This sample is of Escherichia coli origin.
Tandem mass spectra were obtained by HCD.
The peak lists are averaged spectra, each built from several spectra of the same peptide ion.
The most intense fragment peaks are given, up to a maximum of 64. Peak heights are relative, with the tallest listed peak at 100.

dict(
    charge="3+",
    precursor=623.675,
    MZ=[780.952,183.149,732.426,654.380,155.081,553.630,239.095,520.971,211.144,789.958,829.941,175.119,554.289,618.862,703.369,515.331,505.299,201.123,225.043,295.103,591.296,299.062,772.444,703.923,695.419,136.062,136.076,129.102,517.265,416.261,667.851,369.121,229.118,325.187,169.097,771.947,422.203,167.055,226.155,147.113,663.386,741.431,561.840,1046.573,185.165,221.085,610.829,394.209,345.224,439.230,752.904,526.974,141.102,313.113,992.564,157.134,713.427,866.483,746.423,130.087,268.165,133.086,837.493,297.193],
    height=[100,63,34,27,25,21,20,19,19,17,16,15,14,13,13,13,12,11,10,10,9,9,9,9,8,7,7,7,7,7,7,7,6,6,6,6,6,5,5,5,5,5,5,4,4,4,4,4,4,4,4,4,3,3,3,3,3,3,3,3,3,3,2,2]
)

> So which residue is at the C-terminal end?
It is arginine (R).

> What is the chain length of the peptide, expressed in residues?
Residues: 18.

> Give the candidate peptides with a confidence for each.
PLPGVANIGT[Phospho]RPTVAGIR
Conf.: fairly confident, 85%
Not ruled out: PLPGVANIGTRPT[Phospho]VAGIR, doubtful, 15%

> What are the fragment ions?
155.081 internal PG, 175.119 y(1), 183.149 a(2), 201.123 internal TV, 211.144 b(2), 268.165 internal LPG, 325.187 internal PGVA, 345.224 y(3), 416.261 y(4), 439.230 internal PGVAN, 505.299 y(10)-H3PO4++, 515.331 y(5), 517.265 y(9)-NH3++, 553.630 y(16)+++, 554.289 y(10)++, 561.840 y(11)-H3PO4++, 610.829 y(11)++, 618.862 y(12)-H3PO4++, 654.380 y(13)-H3PO4++, 667.851 y(12)++, 695.419 y(7)-H2O, 703.369 y(13)++, 713.427 y(7), 732.426 y(15)-H3PO4++, 752.904 y(14)++, 780.952 y(16)-H3PO4++, 829.941 y(16)++, 837.493 y(17)-H3PO4++